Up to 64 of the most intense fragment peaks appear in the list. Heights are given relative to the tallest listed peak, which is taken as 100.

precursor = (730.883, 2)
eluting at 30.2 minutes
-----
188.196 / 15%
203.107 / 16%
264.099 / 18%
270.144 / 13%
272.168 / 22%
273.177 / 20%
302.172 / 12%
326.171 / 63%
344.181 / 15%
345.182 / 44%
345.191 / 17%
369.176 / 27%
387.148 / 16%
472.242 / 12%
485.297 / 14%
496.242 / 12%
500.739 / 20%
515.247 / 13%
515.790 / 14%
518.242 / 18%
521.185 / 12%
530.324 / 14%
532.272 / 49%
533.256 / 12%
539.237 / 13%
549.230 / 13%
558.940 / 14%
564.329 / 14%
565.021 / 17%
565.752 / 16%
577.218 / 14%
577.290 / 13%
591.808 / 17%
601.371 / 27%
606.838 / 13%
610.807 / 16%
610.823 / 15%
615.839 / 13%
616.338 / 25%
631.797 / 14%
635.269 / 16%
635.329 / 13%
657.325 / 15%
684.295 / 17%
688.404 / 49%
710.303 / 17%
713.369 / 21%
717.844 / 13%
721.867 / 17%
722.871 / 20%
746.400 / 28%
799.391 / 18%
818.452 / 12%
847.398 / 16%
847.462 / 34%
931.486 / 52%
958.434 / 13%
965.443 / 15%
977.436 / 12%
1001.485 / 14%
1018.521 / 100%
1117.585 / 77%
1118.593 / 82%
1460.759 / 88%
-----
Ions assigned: 530.324 y(4) | 601.371 y(5) | 688.404 y(6) | 931.486 y(8) | 1018.521 y(9) | 1117.585 y(10) | 615.839 y(11)^2 | 344.181 b(3) | 1001.485 y(9)-17 | 606.838 y(11)-18^2 | 326.171 b(3)-18 | 721.867 prec-18^2 | 1460.759 prec | 1118.593 y(10) iso1
Match: ETIVSNESAEIIR
Confidence in the match: confident, 99%
Modified residues: none; Theoretical neutral mass: 1459.7518 Da; Bonds covered: 7 of 12; From protein: Glutathione S-transferase domain protein (BruAb1_1550, Q57BV7); Residues: 141-153; Neutral mass: 1459.751 Da; Order taken from the database: E1-T2, N6-E7, E10-R13

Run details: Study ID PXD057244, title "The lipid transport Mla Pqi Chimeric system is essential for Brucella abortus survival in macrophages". Organism: Brucella abortus. The sample: material: cell lysate; extract: Strep-tag affinity pull-down of MpcA (MagStrep XT beads). Enzymatic digestion was performed using trypsin. Acquisition was done on timsTOF Pro.